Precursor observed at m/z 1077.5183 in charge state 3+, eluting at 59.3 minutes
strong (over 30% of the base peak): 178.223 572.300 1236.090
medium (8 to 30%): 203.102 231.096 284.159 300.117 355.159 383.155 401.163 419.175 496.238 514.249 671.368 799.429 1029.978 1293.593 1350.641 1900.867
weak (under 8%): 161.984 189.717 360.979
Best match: TESTLIDPGLDTADHGFFDTQGIQVPGAEAK, 60%
Observed mass: 3229.533 Da
Peaks accounted for: y6 = 572.300 | y7 = 671.368 | y8 = 799.429 | y24 2+ = 1236.090 | y25 2+ = 1293.593 | b2 = 231.096 | b4 = 419.175 | b3-H2O = 300.117 | b4-H2O = 401.163 | b5-H2O = 514.249 | a2 = 203.102 | internal PGAE = 355.159

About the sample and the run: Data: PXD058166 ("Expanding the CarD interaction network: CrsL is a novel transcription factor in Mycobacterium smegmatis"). This one is from Mycolicibacterium smegmatis. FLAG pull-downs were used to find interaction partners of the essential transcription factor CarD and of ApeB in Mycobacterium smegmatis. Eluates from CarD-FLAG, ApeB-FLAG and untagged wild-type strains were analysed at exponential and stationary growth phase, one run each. Conditions of this sample: material: cells; genotype: CarD-FLAG; treatment: anhydrotetracycline induction; dose: 1 ng/mL anhydrotetracycline; time: stationary phase (24 h); medium: Middlebrook 7H9 with 0.2% glycerol and 0.05% Tween 80; extract: anti-FLAG immunoprecipitation eluate. Enzyme used for proteolysis: trypsin. Instrument: Orbitrap Fusion Lumos; fragmentation: HCD.